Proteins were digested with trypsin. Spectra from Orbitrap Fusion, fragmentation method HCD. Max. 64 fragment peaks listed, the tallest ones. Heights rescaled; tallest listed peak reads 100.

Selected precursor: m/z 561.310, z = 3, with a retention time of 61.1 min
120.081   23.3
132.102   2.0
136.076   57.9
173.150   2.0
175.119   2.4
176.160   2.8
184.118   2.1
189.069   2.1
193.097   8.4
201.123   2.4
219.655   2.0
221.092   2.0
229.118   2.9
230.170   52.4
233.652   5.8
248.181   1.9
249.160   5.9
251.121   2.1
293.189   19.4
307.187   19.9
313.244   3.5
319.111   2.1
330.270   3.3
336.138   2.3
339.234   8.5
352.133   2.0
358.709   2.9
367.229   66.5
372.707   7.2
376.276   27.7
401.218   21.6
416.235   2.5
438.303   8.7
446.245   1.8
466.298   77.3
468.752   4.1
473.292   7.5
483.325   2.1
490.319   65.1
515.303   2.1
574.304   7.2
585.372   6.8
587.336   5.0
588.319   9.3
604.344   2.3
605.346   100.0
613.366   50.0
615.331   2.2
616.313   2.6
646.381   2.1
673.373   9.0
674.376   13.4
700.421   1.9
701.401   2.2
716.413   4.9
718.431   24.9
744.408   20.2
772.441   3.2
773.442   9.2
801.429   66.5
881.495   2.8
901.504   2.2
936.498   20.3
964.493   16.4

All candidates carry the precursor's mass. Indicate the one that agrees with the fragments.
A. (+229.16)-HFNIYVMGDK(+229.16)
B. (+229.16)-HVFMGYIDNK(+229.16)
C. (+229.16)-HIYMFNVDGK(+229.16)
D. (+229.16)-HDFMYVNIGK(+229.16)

Candidate B.

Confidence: confident
Peaks accounted for:
  376.276 y1
  490.319 y2
  605.346 y3
  718.431 y4
  881.495 y5
  367.229 b1
  184.118 b1^2+
  466.298 b2
  233.652 b2^2+
  613.366 b3
  307.187 b3^2+
  744.408 b4
  372.707 b4^2+
  801.429 b5
  401.218 b5^2+
  964.493 b6
  473.292 y2-NH3
  587.336 y3-H2O
  588.319 y3-NH3
  700.421 y4-H2O
  701.401 y4-NH3
  339.234 a1
  438.303 a2
  585.372 a3
  716.413 a4
  936.498 a6
  189.069 internal MG
  193.097 internal GY-CO
  201.123 internal ID-CO
  221.092 internal GY
  229.118 internal ID
  336.138 internal FMG
  352.133 internal MGY
  120.081 imm. F
  136.076 imm. Y
  230.170 whole tag